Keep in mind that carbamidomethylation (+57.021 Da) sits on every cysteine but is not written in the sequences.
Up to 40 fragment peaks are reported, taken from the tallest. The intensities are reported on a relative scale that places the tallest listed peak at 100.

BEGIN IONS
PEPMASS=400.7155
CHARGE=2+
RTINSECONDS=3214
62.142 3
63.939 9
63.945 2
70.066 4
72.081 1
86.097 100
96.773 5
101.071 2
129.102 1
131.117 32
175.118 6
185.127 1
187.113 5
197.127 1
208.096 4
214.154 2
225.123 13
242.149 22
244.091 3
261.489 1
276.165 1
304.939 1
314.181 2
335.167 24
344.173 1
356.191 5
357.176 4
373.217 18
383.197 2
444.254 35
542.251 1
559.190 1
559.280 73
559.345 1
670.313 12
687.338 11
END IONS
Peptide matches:
1) LQDAPTR (confidence 99%)
Mods: none | Elemental formula: C33H57N11O12 | Theoretical neutral mass: 799.4188 Da | Error: -3.0 ppm | Bonds covered: 6 of 6 | Order not shown by the fragments: none
Fragment annotation: 86.097 imm L/I; 559.280 y5; 444.254 y4; 335.167 y6-H2O^2; 242.149 b2; 373.217 y3; 225.123 b2-NH3; 670.313 y6-NH3; 687.338 y6; 175.118 y1; 356.191 y3-NH3; 70.066 imm P; 357.176 b3; 244.091 QD internal; 214.154 a2; 101.071 imm Q; 542.251 y5-NH3; 344.173 y6^2; 276.165 y2

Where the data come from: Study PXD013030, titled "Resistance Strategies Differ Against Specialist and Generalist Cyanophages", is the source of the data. Proteins were proteolysed with trypsin. Spectra were recorded on Q Exactive using HCD fragmentation.